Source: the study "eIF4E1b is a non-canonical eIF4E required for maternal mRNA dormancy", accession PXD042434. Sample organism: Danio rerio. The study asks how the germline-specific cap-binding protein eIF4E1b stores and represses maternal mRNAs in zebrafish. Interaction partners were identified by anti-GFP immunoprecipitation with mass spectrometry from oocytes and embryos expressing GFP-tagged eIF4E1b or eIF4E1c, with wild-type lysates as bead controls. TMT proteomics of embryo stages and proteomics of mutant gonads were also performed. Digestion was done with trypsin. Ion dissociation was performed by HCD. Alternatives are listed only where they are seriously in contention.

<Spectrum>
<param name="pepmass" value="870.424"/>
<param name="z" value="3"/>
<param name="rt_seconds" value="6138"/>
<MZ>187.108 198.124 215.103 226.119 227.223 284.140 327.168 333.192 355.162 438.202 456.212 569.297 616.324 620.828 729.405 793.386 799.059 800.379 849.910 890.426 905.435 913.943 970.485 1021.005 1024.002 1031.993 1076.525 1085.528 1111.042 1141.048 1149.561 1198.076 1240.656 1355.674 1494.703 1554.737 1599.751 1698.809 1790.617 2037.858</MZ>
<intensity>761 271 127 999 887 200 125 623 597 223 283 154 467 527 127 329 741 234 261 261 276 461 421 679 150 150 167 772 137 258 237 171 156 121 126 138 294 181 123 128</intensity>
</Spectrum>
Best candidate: DVPQETLQVDEDERPELPWWK - very strong
PTMs: none
Elemental formula: C117H173N29O39
Explained intensity: 79%
Backbone bonds with an ion: 13 of 20
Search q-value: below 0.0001
Protein's organism: Danio rerio
Residues the ladder does not order: D1-V2, D10-E11, E13-E16, P18-W19, W20-K21
Assigned peaks:
187.108,a2
198.124,internal PQ-28
215.103,b2
226.119,internal PQ
284.140,internal PW
333.192,y2
355.162,internal PQE
456.212,internal PQET
569.297,internal PQETL
616.324,y4
620.828,y9(2+)
729.405,y5
799.059,y19(3+)
800.379,y12(2+)
849.910,y13(2+)
905.435,y14-17(2+)
913.943,y14(2+)
970.485,y15(2+)
1021.005,y16(2+)
1076.525,y17-18(2+)
1085.528,y17(2+)
1141.048,y18-17(2+)
1149.561,y18(2+)
1198.076,y19(2+)
1240.656,y9
1355.674,y10
1599.751,y12
1698.809,y13